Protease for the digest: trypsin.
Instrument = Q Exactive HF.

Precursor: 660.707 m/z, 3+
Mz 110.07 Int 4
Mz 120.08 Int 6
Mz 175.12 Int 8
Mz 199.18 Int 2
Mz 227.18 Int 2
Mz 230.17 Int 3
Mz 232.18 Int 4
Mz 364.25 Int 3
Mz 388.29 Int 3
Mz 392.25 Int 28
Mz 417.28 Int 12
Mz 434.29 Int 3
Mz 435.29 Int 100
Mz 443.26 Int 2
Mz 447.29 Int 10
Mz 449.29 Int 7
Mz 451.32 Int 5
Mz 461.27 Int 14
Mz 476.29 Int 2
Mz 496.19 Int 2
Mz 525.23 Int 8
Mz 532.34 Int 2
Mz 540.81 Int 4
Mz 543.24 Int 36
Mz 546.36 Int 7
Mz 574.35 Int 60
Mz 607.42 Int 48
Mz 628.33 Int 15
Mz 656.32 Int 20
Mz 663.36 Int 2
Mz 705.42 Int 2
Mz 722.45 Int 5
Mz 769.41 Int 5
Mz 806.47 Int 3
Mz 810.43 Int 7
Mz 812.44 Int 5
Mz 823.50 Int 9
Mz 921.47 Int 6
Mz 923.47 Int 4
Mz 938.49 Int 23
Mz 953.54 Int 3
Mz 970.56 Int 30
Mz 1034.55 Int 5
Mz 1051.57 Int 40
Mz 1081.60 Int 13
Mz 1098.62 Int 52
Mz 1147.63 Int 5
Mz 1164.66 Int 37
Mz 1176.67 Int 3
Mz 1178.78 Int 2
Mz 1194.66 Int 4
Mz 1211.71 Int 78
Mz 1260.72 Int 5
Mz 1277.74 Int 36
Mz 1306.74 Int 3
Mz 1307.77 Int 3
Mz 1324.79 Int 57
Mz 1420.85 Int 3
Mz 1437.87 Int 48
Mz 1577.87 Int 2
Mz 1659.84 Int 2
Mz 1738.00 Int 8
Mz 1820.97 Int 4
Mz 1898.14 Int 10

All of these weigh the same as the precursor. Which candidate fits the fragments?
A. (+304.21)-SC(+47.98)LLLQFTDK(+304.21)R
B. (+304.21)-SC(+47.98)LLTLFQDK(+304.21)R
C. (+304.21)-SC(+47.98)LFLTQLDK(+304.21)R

Option A. How many b and y ions match? 13 for A, 10 for B and 8 for C.

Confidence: 90%
Explained peaks:
mz,ion
175.12,y1 +R
607.42,y2 +K(+304.21)
722.45,y3 +D
823.50,y4 +T
970.56,y5 +F
1098.62,y6 +Q
1211.71,y7 +L
1324.79,y8 +L
1437.87,y9 +L
392.25,b1 +(+304.21)-S
543.24,b2 +C(+47.98)
656.32,b3 +L
769.41,b4 +L
705.42,y3-NH3
806.47,y4-NH3
953.54,y5-NH3
1081.60,y6-NH3
540.81,y6-H2O++
1307.77,y8-NH3
1420.85,y9-NH3
525.23,b2-H2O
364.25,a1
628.33,a3
199.18,internal-LL-CO
227.18,internal-LL
120.08,imm(F)